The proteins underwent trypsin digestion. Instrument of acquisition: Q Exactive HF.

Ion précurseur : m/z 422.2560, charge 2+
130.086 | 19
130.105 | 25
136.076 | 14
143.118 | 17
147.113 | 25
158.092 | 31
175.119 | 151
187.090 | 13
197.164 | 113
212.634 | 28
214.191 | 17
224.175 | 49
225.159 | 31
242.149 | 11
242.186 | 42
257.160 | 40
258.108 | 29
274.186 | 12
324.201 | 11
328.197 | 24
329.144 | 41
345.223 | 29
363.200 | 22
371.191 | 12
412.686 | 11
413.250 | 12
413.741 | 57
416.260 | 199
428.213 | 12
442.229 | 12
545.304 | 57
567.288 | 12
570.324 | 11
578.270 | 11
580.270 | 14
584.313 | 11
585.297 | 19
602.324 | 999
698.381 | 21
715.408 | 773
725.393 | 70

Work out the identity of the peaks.
  175.119 y(1)
  274.186 y(2)
  345.223 y(3)
  416.260 y(4)
  545.304 y(5)
  602.324 y(6)
  715.408 y(7)
  242.186 b(2)
  570.324 b(6)
  158.092 y(1)-NH3
  257.160 y(2)-NH3
  328.197 y(3)-NH3
  584.313 y(6)-H2O
  585.297 y(6)-NH3
  698.381 y(7)-NH3
  224.175 b(2)-H2O
  225.159 b(2)-NH3
  214.191 a(2)
  413.250 p-H2O++
  413.741 p-NH3++
  242.149 AAV internal
  258.108 GEA internal
  329.144 GEAA internal
  371.191 LGEA internal

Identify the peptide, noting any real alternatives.
KLGEAAVR (confident)

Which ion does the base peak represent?
mz=602.324; ion=y(6); description=the last 6 residues (GEAAVR), charge 1+

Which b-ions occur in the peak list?
b2 and b6.

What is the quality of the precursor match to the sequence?
Theoretical m/z = 422.2560, thus error = +0.1 ppm.

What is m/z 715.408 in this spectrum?
That peak, m/z 715.408, is y(7): the last 7 residues (LGEAAVR), charge 1+.